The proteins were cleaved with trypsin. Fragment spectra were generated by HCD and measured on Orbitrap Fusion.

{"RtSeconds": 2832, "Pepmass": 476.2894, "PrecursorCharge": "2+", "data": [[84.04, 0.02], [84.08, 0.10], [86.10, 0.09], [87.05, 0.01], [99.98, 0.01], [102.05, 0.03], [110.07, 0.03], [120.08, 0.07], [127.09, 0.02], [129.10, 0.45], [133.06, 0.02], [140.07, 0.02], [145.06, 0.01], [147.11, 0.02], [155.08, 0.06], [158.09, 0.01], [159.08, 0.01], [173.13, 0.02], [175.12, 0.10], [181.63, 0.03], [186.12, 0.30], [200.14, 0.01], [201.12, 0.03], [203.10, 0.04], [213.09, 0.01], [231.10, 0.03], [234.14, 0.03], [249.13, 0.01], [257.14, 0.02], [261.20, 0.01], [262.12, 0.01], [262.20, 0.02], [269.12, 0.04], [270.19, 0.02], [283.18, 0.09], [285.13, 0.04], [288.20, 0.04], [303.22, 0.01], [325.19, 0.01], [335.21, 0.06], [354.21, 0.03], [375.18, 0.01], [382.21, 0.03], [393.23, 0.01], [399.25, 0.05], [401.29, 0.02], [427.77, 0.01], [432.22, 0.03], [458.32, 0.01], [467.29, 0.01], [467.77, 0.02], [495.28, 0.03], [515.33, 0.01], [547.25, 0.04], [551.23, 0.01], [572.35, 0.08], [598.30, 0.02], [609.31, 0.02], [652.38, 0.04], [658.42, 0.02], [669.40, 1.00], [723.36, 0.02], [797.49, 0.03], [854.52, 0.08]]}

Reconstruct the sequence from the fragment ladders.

A neutral mass of 950.564 Da follows from the precursor at m/z 476.2894 with charge 2+.

y series (read from the C-terminus; start 19.018, water plus a proton):
y1 175.12: +156.10 = R
y2 288.20: +113.08 = L/I
y3 401.29: +113.09 = L/I
y4 515.33: +114.04 = N
y5 572.35: +57.02 = G
y6 669.40: +97.05 = P
y8 854.52: +185.12 = a gap consistent with G + K
From the last y ion up to MH+: 97.05 = P

Stepping through the b ions from the N-terminus, beginning from a proton (1.007):
b2 155.08: +154.07 = a gap consistent with G + P
b3 283.18: +128.10 = K

Given the precursor mass, the b ion at 155.08 and the y ion at 854.52 break bonds that are 57.02 apart: G

The matched peptide is PGKPGNLLR, calculated mass 950.566 Da. Caveat: nothing in these steps tells L from I.

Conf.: 99%
Peaks accounted for: 84.08: Imm-K-NH3, 86.10: Imm-L/I, 87.05: Imm-N, 127.09: a_2, 155.08: b_2, 158.09: y_1-NH3, 175.12: y_1, 186.12: int(GK), 269.12: int(PGN), 270.19: y_2-H2O, 283.18: b_3, 288.20: y_2, 335.21: y_6 2+, 382.21: int(PGNL), 399.25: y_7 2+, 401.29: y_3, 427.77: y_8 2+, 467.29: precursor-H2O 2+, 467.77: precursor-NH3 2+, 515.33: y_4, 572.35: y_5, 652.38: y_6-NH3, 669.40: y_6, 854.52: y_8